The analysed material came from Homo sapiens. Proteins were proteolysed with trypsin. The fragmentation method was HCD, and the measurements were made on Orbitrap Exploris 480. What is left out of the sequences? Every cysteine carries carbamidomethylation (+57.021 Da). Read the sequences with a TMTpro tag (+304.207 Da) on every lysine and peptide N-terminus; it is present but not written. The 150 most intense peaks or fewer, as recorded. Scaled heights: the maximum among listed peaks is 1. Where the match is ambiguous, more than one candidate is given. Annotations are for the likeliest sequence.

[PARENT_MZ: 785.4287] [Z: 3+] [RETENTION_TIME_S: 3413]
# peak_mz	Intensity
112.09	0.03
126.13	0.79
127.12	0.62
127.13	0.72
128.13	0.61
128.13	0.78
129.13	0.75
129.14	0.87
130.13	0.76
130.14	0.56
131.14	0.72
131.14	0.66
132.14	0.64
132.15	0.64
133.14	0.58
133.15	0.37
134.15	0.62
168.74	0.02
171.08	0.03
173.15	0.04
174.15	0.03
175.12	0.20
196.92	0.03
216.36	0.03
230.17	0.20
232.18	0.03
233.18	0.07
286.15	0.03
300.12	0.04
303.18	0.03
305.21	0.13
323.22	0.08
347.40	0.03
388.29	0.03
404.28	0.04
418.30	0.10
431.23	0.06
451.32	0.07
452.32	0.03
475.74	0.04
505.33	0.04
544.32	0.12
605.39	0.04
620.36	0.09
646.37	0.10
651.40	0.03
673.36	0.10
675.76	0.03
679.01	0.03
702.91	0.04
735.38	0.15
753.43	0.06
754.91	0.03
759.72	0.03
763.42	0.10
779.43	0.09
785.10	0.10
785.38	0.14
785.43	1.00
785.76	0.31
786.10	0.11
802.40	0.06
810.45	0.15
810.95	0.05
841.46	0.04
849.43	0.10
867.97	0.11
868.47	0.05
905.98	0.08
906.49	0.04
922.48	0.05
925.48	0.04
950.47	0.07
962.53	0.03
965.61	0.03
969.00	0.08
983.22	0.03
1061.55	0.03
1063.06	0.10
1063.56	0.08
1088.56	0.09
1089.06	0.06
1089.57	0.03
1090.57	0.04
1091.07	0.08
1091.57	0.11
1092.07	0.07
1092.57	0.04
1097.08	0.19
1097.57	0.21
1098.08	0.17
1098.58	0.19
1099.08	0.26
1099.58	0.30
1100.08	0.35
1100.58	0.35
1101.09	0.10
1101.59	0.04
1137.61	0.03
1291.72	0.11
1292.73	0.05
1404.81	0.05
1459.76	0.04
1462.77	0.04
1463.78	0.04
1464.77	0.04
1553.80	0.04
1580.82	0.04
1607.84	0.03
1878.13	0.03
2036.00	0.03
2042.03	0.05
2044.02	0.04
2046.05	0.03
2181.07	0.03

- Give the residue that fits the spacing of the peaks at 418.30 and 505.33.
  A difference of 87.03 is observed; it matches serine (S), residue mass 87.03.

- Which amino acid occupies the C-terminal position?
  R = arginine.

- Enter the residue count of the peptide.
  Peptide length = 15 residues.

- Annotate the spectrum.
  175.12: y1
303.18: y2
431.23: y3
544.32: y4
673.36: y5
802.40: y6
1291.72: y8
646.37: y8++
1404.81: y9
702.91: y9++
753.43: y10++
810.45: y11++
867.97: y12++
925.48: y13++
969.00: y14++
418.30: b1
505.33: b2
620.36: b3
735.38: b4
849.43: b5
950.47: b6
841.46: b10++
905.98: b11++
962.53: b12++
286.15: y2-NH3
922.48: a6
779.43: parent-H2O+++
785.43: parent+++
112.09: Imm-R-NH3
305.21: cleaved tag
126.13: tag reporter
127.12: tag reporter
127.13: tag reporter
128.13: tag reporter
128.13: tag reporter
129.13: tag reporter
129.14: tag reporter
130.13: tag reporter
130.14: tag reporter
131.14: tag reporter
131.14: tag reporter
132.14: tag reporter
132.15: tag reporter
133.14: tag reporter
133.15: tag reporter
134.15: tag reporter
785.76: parent+++ isotope
786.10: parent+++ 2nd isotope
810.95: y11++ isotope
868.47: y12++ isotope
906.49: b11++ isotope
1292.73: y8 isotope

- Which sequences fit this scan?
  LSDDNTIGKEEIQQR
Certainty: almost certain

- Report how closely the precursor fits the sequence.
  The mass error is -3.9 ppm, as the calculated m/z is 785.4318.